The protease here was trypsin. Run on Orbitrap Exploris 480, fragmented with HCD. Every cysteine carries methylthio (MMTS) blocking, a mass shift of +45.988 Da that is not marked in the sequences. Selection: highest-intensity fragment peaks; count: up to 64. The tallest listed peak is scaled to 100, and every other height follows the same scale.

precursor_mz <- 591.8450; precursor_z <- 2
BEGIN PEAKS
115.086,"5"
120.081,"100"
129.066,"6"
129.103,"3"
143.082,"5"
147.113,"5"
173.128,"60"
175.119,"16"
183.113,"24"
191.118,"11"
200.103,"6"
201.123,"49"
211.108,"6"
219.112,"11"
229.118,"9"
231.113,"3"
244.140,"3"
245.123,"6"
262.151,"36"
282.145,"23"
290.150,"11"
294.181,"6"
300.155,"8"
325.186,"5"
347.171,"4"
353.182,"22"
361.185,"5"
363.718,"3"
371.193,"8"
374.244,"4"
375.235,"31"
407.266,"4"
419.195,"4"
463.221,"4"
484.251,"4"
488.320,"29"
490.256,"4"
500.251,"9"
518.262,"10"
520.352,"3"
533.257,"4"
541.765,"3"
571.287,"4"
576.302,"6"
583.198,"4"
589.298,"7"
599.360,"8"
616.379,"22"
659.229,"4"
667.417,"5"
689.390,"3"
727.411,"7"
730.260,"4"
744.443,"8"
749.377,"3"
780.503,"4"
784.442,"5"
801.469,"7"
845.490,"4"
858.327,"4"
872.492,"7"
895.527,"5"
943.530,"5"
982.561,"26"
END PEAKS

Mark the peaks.
147.11: y1 +K
294.18: y2 +F
407.27: y3 +L
520.35: y4 +L
667.42: y5 +F
780.50: y6 +I
895.53: y7 +D
982.56: y8 +S
201.12: b2 +SL
129.10: y1-H2O
183.11: b2-H2O
173.13: a2
229.12: internal DI
374.24: internal IFL
463.22: internal SDIF
120.08: imm. F

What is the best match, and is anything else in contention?
  SLSDIFLLFK: 0.99